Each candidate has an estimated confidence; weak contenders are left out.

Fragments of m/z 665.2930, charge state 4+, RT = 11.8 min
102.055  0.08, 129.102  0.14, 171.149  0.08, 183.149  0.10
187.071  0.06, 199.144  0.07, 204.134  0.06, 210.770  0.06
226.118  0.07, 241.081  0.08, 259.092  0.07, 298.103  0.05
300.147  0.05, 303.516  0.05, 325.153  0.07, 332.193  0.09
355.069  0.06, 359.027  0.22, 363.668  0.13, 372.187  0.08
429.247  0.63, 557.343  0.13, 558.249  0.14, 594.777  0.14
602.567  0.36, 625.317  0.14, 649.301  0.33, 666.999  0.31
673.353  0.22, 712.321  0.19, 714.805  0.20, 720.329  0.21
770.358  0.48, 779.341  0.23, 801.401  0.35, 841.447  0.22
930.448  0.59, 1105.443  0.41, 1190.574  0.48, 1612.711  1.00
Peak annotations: 204.134 [y2] | 332.193 [y3] | 429.247 [y4] | 557.343 [y5] | 801.401 [y7] | 930.448 [y8] | 594.777 [y10++] | 187.071 [b2] | 129.102 [y1-H2O] | 714.805 [y12-H2O++] | 779.341 [y13-H2O++] | 298.103 [b3-H2O] | 102.055 [a1] | 372.187 [internal GKDA]
Leading candidate: EGEPIGKDAGEEEEEEEDEKPQGK (very likely)
Formula: C108H168N28O50; Precursor error: -1.3 ppm; Matched intensity: 33%; Backbone bonds with an ion: 8 of 23; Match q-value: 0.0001; Source protein: SET domain-containing protein (CHLRE_09g393728v5, A0A2K3DEE8); Precursor neutral mass: 2657.143 Da; Order not shown by the fragments: E1-G2, E3-E14, D18-E19, G23-K24

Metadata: The sample originates from Chlamydomonas reinhardtii. The sample: material: cells, membrane-enriched pellet; treatment: control (UV-B blocked); time: 16 h; medium: High Salt Medium. Digestion protease: trypsin. Instrument = Q Exactive HF.